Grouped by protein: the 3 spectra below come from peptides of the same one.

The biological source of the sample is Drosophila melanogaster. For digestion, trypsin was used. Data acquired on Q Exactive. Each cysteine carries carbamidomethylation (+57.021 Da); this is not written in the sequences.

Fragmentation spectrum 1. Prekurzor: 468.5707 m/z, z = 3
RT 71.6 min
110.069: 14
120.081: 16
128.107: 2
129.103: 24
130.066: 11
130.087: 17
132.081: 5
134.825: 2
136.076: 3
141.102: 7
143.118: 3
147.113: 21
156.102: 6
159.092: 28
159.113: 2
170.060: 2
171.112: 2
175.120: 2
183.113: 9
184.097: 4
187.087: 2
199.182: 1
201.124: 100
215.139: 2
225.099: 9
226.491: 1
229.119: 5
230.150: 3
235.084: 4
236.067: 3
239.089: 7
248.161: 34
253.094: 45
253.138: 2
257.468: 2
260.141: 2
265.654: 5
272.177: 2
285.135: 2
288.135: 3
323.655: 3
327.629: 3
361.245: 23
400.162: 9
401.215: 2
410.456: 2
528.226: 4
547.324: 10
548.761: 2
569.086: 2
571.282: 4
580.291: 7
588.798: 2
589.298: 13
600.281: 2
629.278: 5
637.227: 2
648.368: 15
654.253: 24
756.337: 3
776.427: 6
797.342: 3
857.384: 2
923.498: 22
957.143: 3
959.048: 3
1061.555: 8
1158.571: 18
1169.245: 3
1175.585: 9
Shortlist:
1. DLDHFQTWLTK (confident)
Peak labels: 120.081 imm. F, 129.103 y1-H2O, 130.087 y1-NH3, 147.113 y1, 159.092 imm. W, 201.124 a2, 215.139 int LT, 225.099 int DH-CO, 229.119 b2, 230.150 y2-H2O, 248.161 y2, 253.094 int DH, 260.141 int TW-CO, 265.654 y4-NH3 2+, 285.135 int HF, 288.135 int TW, 361.245 y3, 400.162 int DHF, 547.324 y4, 648.368 y5, 756.337 b6, 776.427 y6, 857.384 b7, 923.498 y7, 1175.585 y9

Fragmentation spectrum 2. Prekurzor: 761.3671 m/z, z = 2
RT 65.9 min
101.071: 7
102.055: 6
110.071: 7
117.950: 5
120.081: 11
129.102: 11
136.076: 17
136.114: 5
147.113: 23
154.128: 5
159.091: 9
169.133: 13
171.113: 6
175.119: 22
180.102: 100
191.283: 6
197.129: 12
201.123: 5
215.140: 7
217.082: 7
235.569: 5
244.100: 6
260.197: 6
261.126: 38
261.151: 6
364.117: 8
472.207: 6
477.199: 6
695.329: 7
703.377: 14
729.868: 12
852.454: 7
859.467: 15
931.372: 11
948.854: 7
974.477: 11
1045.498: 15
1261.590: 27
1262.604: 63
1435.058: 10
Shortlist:
1. LM[Oxidation]SEADGVEQWIK (confident)
Peak labels: 101.071 imm. Q, 102.055 imm. E, 129.102 y1-H2O, 147.113 y1, 159.091 imm. W, 197.129 b2-CH4SO, 260.197 y2, 261.126 b2, 364.117 int M[Oxidation]SE, 477.199 b4, 703.377 y5, 859.467 y7, 1261.590 y11

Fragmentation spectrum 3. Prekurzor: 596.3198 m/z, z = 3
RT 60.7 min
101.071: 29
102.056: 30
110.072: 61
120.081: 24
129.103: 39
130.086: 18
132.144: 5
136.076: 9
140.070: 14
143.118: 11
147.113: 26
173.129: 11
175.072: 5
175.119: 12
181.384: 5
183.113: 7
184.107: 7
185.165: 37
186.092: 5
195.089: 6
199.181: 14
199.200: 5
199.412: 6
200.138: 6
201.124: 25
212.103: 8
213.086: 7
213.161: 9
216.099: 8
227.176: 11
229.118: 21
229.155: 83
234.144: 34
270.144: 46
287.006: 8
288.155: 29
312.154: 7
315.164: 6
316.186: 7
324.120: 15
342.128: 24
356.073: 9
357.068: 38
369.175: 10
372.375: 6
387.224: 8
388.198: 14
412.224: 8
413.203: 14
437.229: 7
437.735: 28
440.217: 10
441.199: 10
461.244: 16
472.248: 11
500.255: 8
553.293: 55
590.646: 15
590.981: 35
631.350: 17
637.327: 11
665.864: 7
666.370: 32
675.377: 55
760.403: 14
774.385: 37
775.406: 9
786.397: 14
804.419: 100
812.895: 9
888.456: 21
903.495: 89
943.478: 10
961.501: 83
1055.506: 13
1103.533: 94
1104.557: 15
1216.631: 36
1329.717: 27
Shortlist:
1. QTEVLLSQQEHFLSK (probable)
Peak labels: 101.071 a1, 102.056 imm. E, 110.072 imm. H, 120.081 imm. F, 129.103 y1-H2O, 130.086 y1-NH3, 147.113 y1, 212.103 b2-H2O, 213.086 b2-NH3, 234.144 y2, 316.186 y5 2+, 342.128 b3-NH3, 440.217 b4-H2O, 441.199 b4-NH3, 500.255 y8-NH3 2+, 553.293 b5-H2O, 590.646 precursor-NH3 3+, 631.350 y5, 666.370 b6-H2O, 760.403 y6, 888.456 y7, 1103.533 y9, 1216.631 y10, 1329.717 y11

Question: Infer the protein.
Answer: Spectrin beta chain (beta-Spec, Q00963).